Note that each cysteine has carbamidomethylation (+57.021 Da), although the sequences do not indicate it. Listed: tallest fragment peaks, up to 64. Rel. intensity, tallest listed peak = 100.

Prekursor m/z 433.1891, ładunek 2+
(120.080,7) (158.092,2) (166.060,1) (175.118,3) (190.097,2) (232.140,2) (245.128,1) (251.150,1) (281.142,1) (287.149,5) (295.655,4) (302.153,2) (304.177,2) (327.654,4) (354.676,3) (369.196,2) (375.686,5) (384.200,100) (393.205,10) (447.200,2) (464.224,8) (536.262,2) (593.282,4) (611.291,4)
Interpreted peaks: nothing assigned
Top candidate: unknown
Neutral mass: 864.364 Da

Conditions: Sample species: Homo sapiens. The sample: material: cancer cell line. The peptides result from digestion with trypsin. Measured on Q Exactive Plus.